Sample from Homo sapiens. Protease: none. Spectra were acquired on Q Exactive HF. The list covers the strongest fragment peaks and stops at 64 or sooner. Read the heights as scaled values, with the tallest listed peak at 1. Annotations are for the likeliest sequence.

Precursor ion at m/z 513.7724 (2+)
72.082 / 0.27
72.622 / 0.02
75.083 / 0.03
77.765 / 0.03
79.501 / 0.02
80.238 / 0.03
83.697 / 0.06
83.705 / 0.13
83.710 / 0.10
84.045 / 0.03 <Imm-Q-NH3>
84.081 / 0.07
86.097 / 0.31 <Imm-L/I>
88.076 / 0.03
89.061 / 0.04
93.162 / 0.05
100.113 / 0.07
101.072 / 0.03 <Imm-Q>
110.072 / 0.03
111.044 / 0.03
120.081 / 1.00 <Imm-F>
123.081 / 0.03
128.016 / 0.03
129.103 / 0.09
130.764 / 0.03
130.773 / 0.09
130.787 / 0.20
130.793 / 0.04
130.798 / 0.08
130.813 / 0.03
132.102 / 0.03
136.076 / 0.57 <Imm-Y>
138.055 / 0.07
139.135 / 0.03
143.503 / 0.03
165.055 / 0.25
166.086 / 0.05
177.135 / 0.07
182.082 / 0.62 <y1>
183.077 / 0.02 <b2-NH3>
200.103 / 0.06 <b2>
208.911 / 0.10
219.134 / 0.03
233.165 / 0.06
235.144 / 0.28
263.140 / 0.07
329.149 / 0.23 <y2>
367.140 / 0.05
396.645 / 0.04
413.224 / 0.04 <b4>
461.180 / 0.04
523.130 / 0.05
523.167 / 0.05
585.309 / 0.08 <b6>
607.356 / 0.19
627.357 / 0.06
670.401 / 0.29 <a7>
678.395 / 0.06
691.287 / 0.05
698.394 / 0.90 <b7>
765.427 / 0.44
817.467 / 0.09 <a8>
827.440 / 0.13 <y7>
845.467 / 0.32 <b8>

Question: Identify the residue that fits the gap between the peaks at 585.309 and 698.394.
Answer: Observed difference: 113.085. Matching residue: leucine or isoleucine (L/I). Residue mass: 113.084.

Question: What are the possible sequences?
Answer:
* AQGRTALFY	0.99

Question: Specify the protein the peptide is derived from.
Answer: Arf-GAP with GTPase, ANK repeat and PH domain-containing protein 2 (AGAP2, Q99490), residues 1122 to 1130.

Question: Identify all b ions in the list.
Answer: b2, b4, b6, b7 and b8.

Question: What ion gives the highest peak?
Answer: The signal at m/z 120.081 is annotated Imm-F: the immonium ion of phenylalanine.